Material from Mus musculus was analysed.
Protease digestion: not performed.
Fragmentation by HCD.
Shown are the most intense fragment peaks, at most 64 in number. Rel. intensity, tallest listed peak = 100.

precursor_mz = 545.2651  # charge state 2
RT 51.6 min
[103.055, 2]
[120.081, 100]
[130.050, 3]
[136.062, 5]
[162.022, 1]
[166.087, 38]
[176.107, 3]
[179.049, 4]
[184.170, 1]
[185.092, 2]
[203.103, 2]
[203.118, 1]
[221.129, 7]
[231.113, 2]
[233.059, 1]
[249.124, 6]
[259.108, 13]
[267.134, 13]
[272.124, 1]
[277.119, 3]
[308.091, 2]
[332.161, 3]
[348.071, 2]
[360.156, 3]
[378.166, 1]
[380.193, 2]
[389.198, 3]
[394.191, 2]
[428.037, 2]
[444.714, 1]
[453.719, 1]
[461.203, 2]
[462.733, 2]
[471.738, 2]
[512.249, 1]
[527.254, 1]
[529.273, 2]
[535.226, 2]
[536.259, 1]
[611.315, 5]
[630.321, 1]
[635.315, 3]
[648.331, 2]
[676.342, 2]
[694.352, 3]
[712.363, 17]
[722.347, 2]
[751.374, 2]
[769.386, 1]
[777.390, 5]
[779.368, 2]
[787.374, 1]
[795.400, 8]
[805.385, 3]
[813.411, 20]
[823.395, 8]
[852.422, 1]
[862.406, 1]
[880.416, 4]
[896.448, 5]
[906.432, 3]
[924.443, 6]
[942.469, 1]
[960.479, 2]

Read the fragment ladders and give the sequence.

Precursor (2+) at m/z 545.2651: neutral mass 1088.516 Da.

In the y series, reading runs from the C-terminus and begins at water plus a proton (19.018):
y1 166.087: +147.069 = F
y2 267.134: +101.047 = T
y(n) 611.315: +344.181 = a gap of unknown composition
y(n) 712.363: +101.048 = T
y(n) 813.411: +101.048 = T
y(n) 960.479: +147.068 = F
Step from the last y ion to MH+: 129.04 = a mass that would fit E

b series, read from the N-terminus, starting from a proton (1.007):
b1 130.050: +129.043 = a mass that would fit E
b2 277.119: +147.069 = F
b3 378.166: +101.047 = T
b5 635.315: +257.149 = possibly E + K, or R + T (order not shown)
b6 722.347: +87.032 = S
b7 823.395: +101.048 = T
b8 924.443: +101.048 = T
Gap from the last b ion to MH+ - H2O: 147.07 = F

From b 635.315, y 611.315 and the neutral mass: 156.10 = R

Together the steps give [gap 129.043]FTTRSTTF, with each open stretch written as its mass.

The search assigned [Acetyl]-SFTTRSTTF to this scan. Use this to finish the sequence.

The gap of 129.043 is [Acetyl]-S, calculated 129.043.
Calculated mass 1088.514 Da; observed 1088.516 Da.

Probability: 99%
Annotation: 120.08 (imm. F), 130.05 (b(1)), 166.09 (y(1)), 185.09 (int TT-H2O), 203.10 (int TT), 249.12 (a(2)), 259.11 (b(2)-H2O), 267.13 (y(2)), 277.12 (b(2)), 360.16 (b(3)-H2O), 378.17 (b(3)), 453.72 (b(8)-H2O²⁺), 461.20 (b(4)-H2O), 471.74 (y(8)-H2O²⁺), 536.26 (parent-H2O²⁺), 611.32 (y(5)), 635.32 (b(5)), 694.35 (y(6)-H2O), 712.36 (y(6)), 722.35 (b(6)), 795.40 (y(7)-H2O), 805.39 (b(7)-H2O), 813.41 (y(7)), 823.40 (b(7)), 896.45 (a(8)), 906.43 (b(8)-H2O), 924.44 (b(8)), 942.47 (y(8)-H2O), 960.48 (y(8))